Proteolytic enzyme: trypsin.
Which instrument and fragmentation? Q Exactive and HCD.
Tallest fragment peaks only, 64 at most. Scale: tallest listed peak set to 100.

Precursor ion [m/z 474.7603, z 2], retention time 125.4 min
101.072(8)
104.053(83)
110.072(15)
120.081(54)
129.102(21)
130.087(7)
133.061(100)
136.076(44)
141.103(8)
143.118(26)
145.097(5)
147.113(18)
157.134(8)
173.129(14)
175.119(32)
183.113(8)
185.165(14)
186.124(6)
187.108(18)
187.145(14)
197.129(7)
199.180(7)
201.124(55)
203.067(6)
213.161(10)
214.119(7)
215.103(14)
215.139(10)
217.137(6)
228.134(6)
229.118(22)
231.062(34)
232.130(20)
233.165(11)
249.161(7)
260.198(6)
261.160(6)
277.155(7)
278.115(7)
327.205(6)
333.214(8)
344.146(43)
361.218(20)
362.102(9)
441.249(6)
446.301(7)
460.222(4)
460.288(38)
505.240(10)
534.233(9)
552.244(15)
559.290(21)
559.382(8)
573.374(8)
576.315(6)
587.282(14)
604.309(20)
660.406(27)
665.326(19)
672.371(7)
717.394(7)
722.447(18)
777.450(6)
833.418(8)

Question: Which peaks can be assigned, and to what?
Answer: 133.061 is y1 +N, 232.130 is y2 +V, 278.115 is b3 +YGG, 505.240 is b5 +LN, 604.309 is b6 +V, 717.394 is b7 +L, 214.119 is y2-H2O, 215.103 is y2-NH3, 327.205 is y3-H2O, 587.282 is b6-NH3, 576.315 is a6, 228.134 is internal-GGL, 136.076 is imm. Y

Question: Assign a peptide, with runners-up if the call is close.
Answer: YGGLNVLVN, almost certain

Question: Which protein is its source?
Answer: Carbonyl reductase [NADPH] 3 (CBR3, O75828, Homo sapiens), residues 81 to 89; it is shared, with other genes numbering 19.